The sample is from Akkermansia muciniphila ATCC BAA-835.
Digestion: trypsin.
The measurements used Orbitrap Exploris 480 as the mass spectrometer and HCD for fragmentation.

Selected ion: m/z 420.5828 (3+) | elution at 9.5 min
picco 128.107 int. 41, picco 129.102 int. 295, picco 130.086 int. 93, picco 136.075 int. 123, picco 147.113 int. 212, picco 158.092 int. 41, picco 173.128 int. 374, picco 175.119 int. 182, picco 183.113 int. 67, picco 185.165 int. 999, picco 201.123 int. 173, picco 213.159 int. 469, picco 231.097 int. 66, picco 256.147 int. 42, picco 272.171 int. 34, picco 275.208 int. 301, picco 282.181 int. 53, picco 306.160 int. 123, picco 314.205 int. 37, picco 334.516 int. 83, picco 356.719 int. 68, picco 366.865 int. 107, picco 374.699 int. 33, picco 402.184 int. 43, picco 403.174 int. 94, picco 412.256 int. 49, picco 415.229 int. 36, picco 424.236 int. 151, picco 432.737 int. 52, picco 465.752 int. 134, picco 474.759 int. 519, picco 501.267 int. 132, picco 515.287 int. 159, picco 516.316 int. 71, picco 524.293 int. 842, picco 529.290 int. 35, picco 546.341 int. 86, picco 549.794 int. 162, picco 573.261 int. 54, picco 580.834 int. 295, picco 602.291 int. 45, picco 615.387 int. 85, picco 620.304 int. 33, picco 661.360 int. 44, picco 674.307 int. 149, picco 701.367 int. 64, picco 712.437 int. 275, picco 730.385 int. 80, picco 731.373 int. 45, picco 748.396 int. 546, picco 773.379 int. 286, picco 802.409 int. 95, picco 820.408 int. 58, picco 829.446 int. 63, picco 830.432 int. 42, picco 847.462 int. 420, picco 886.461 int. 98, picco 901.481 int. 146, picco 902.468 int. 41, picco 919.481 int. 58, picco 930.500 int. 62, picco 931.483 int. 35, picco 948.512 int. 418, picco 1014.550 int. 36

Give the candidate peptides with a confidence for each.
VLVTVSDRDKK (firm)

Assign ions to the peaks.
a2+: 185.165
y9++: 524.293
y6+: 748.396
y8++: 474.759
b2+: 213.159
y7+: 847.462
y8+: 948.512
internal-VT-CO: 173.128
y2+: 275.208
y10++: 580.834
y1-H2O+: 129.102
y1+: 147.113
internal-VT: 201.123
y9-H2O++: 515.287
y7++: 424.236
y8-H2O++: 465.752
y1-NH3+: 130.086
y4+: 546.341
y6-H2O+: 730.385
internal-VT-H2O: 183.113
y7-H2O+: 829.446
y8-H2O+: 930.500
y6-NH3+: 731.373
y5+: 661.360
y7-NH3+: 830.432
internal-LVT: 314.205
y7-H2O++: 415.229
y8-NH3+: 931.483
y6++: 374.699